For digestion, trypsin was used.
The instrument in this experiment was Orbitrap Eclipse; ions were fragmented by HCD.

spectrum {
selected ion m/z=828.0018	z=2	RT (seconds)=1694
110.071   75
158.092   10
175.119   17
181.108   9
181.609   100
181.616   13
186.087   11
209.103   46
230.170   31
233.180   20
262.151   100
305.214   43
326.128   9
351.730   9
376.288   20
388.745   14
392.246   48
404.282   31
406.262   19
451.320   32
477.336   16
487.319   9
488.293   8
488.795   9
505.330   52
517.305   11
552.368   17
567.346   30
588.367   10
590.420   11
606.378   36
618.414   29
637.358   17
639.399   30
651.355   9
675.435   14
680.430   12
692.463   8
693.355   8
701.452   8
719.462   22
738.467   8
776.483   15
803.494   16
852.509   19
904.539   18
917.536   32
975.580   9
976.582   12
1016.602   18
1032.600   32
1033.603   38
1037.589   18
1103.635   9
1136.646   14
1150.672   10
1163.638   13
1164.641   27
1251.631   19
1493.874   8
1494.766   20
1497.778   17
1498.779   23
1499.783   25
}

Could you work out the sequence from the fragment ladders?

The neutral mass of the precursor (m/z 828.0018, 2+) is 1653.989 Da.

y series, reading in from the C-terminus, initial value water plus a proton (19.018):
y1 451.320: +432.302 = K(+304.21)
y2 552.368: +101.048 = T
y3 639.399: +87.031 = S
y4 738.467: +99.068 = V
y5 852.509: +114.042 = N
y7 1037.589: +185.080 = maybe A + N, or G + Q; order not shown
y8 1150.672: +113.083 = L/I
Final y -> MH+: 504.32 = maybe L/I + S, or T + V, after taking off the terminal +304.21; order not shown

From a start of one proton (1.007), the b ions read from the N-terminal end:
b1 392.246: +391.239 = S with the terminal +304.21
b2 505.330: +113.084 = L/I
b3 618.414: +113.084 = L/I
b4 675.435: +57.021 = G
b5 803.494: +128.059 = Q
b6 917.536: +114.042 = N
b7 1016.602: +99.066 = V
b8 1103.635: +87.033 = S
Subtract the last b ion from the whole peptide (MH+, less water): 533.35 = maybe K(+304.21) + T; order not shown

(+304.21)-SLLGQNVSTK(+304.21), calculated mass 1653.991 Da, is the peptide that was matched. The ladders do not distinguish L from I.

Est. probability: 99%
Matched peaks: y1 = 451.320; y2 = 552.368; y3 = 639.399; y4 = 738.467; y5 = 852.509; y7 = 1037.589; y8 = 1150.672; b1 = 392.246; b2 = 505.330; b3 = 618.414; b4 = 675.435; b5 = 803.494; b6 = 917.536; b7 = 1016.602; b8 = 1103.635; b2-18 = 487.319; a2 = 477.336; a3 = 590.420; whole tag = 305.214